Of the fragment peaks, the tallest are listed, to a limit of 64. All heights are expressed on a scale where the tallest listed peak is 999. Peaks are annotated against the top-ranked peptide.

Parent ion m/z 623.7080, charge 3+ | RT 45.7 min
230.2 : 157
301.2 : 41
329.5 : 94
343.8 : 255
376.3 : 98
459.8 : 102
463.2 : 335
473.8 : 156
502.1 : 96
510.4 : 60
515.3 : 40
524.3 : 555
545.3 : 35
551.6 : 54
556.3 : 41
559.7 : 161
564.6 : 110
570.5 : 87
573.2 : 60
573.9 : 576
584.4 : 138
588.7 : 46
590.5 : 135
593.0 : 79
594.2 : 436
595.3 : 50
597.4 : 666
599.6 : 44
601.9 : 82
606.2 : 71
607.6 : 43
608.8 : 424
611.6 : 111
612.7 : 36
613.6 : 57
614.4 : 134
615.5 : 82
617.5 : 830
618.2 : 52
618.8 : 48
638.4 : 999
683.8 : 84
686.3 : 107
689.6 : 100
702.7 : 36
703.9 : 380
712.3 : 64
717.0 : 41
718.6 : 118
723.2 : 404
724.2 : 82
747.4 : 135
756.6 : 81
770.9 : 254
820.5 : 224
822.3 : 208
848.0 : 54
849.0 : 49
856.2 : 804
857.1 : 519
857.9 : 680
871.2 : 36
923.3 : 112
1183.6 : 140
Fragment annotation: 376.3 = y1, 463.2 = y2, 594.2 = y3, 723.2 = y4, 822.3 = y5, 923.3 = y6, 1183.6 = y8, 770.9 = y9^2, 686.3 = b2, 343.8 = b2^2, 473.8 = b4^2, 524.3 = b5^2, 573.9 = b6^2, 638.4 = b7^2, 703.9 = b8^2, 747.4 = b9^2, 515.3 = b5-18^2, 301.2 = a1, 617.5 = parent-18^3, 595.3 = y3 isotope, 724.2 = y4 isotope
Suggested sequence: (+229.16)-VK(+229.16)PYTVEMSK(+229.16)
Estimated confidence: 0.99
Other contenders: none close
Chemical formula: C77[13C]12H148N15[15N]3O22S
Theoretical neutral mass: 1868.1050 Da
Share of listed intensity explained: 50%
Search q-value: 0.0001
Protein: COMM domain-containing protein 8 (Commd8, Q9CZG3)
Residues: 153-162
Taxon: Mus musculus
Neutral mass: 1868.102 Da
Order not shown by the fragments: P3-Y4

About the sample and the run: The biological source of the sample is Mus musculus. Digestion: trypsin. Method used for fragmentation: CID. Fragment masses are of low resolution, good to about 0.5 m/z.